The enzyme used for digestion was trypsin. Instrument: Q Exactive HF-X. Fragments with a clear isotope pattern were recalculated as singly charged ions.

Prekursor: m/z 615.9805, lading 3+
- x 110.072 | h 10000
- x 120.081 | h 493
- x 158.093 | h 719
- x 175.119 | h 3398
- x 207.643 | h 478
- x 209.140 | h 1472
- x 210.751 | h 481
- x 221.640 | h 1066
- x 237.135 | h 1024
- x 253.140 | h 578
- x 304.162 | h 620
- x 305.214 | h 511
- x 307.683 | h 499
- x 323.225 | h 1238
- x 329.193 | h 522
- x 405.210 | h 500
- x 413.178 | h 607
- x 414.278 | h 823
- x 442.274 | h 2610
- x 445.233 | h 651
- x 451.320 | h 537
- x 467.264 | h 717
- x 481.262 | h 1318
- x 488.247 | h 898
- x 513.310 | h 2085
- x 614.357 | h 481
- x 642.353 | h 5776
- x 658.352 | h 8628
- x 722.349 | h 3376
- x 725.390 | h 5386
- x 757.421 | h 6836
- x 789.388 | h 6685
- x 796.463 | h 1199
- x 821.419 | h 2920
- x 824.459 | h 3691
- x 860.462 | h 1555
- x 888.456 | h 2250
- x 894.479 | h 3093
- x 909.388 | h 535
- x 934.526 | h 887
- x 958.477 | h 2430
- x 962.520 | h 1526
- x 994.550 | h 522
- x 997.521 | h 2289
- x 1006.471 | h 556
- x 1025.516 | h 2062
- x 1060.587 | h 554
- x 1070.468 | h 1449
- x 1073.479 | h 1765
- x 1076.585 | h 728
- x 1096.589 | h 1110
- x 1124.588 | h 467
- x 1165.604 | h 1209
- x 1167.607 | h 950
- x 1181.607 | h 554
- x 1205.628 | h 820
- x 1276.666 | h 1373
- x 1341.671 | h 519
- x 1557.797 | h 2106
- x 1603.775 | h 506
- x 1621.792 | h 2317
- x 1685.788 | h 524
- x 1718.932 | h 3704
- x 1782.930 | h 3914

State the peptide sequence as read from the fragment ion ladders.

For the precursor at m/z 615.9805 in charge state 3+, the neutral mass is 1844.920 Da.

From the C-terminus, the y series, with water plus one proton (19.018) as its origin:
y1 175.119: +156.101 = R
y2 304.162: +129.043 = E
y3 405.210: +101.048 = T
y ion 722.349: +317.139 = perhaps M + W (order unknown)
y ion 821.419: +99.070 = V
y ion 958.477: +137.058 = H
Spacing between the final y ion and MH+: 887.45 = a gap (residues unknown)

In the b series, reading runs from the N-terminus and begins at a proton (1.007):
b1 442.274: +441.267 = H with the terminal +304.21
b2 513.310: +71.036 = A
b3 642.353: +129.043 = E
b4 789.388: +147.035 = M(+15.99)
b5 888.456: +99.068 = V
b6 1025.516: +137.060 = H
b7 1124.588: +99.072 = V
b8 1181.607: +57.019 = G

Across the two ladders, b 1181.607 to the complement of y 405.210: 260.12 = perhaps L/I + M(+15.99), or P + Y (order unknown)

These singly charged ions give only part of the sequence: [TMTpro]-HAEM[Oxidation]VHVG[260.12 Da]TER.

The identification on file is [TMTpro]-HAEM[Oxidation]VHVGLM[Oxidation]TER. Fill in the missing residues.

The gap of 260.12 is LM[Oxidation], calculated 260.119.
Its calculated mass is 1844.920 Da, and the precursor gives 1844.920.

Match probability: 99%
Matched peaks: y_1 (175.119) | y_2 (304.162) | y_3 (405.210) | y_6 (722.349) | y_7 (821.419) | y_8 (958.477) | b_1 (442.274) | b_1++ (221.640) | b_2 (513.310) | b_3 (642.353) | b_4 (789.388) | b_5 (888.456) | b_6 (1025.516) | b_7 (1124.588) | b_8 (1181.607) | y_1-NH3 (158.093) | y_4-CH4SO (488.247) | y_6-CH4SO (658.352) | y_7-CH4SO (757.421) | y_8-CH4SO (894.479) | b_4-CH4SO (725.390) | b_5-CH4SO (824.459) | b_7-CH4SO (1060.587) | a_1 (414.278) | a_3 (614.357) | a_5 (860.462) | a_6 (997.521) | a_7 (1096.589) | int. VH-CO (209.140) | int. VH (237.135) | imm. H (110.072) | tag ion (305.214)